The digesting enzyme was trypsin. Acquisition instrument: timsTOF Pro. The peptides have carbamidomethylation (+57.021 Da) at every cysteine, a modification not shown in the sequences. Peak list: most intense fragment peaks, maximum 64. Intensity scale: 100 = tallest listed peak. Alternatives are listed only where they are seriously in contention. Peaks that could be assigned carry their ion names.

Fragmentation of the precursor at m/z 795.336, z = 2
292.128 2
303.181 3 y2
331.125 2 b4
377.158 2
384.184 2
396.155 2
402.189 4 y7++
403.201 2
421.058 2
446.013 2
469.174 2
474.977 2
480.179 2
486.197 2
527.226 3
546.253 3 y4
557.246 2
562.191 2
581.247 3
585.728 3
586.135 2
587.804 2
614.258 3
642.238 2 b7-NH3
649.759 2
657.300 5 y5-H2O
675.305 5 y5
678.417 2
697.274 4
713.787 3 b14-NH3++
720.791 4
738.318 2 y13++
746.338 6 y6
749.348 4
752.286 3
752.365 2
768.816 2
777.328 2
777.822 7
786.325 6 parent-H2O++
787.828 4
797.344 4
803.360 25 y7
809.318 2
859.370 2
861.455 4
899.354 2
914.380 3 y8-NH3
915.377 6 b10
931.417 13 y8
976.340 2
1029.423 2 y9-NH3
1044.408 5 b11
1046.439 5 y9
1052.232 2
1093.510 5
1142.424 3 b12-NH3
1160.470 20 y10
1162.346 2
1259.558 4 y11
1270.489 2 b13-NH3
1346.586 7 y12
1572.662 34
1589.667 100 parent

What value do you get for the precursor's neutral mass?
The neutral mass is 1588.657 Da, from (m/z − 1.00728) × 2.

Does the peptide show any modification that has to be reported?
No modifications to list.

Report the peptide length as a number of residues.
Residues: 15.

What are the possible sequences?
GGESVNDQGAEDQRQ
Reliability: 0.99
Close rivals: none close